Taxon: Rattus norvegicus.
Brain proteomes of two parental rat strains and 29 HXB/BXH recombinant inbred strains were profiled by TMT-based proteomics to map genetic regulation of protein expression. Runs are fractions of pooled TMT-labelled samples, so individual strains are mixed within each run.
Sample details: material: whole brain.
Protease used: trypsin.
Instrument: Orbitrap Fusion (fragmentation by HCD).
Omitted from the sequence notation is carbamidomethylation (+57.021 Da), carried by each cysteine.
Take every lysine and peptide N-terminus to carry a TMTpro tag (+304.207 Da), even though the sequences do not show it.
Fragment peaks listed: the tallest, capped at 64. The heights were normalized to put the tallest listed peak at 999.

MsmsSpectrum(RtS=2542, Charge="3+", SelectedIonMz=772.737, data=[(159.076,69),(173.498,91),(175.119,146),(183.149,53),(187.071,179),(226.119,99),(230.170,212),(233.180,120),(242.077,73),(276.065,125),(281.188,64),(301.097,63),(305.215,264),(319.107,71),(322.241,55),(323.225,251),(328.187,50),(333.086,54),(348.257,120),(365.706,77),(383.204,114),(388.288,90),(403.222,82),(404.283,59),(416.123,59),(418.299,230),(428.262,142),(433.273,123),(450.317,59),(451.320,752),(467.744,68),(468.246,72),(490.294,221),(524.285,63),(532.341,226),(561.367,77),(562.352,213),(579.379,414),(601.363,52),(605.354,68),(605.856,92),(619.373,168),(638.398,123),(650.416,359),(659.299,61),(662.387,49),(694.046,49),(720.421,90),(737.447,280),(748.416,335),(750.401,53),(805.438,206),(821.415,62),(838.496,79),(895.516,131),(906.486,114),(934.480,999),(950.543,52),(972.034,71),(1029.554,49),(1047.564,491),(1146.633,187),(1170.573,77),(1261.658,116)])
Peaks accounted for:
- y(1) +K, 451.320
- y(2) +Q, 579.379
- y(3) +A, 650.416
- y(4) +S, 737.447
- y(5) +T, 838.496
- y(6) +G, 895.516
- y(8) +DC, 1170.573
- b(1) +L, 418.299
- b(2) +N, 532.341
- b(3) +S, 619.373
- b(4) +E, 748.416
- b(5) +G, 805.438
- b(6) +E, 934.480
- b(7) +L, 1047.564
- b(8) +V, 1146.633
- b(9) +D, 1261.658
- y(2)-18, 561.367
- y(2)-17, 562.352
- y(4)-17, 720.421
- b(3)-18, 601.363
- b(7)-18, 1029.554
- a(6), 906.486
- int GT, 159.076
- int EG, 187.071
- int DC, 276.065
- int CGT-18, 301.097
- int CGT, 319.107
- int LVD, 328.187
- int DCG, 333.086
- intact tag, 305.215
Peptide candidates:
#1 LNSEGELVDCGTSAQK, 99%
Explained intensity: 67%
Cleavages seen: 15 of 15
Order taken from the database: none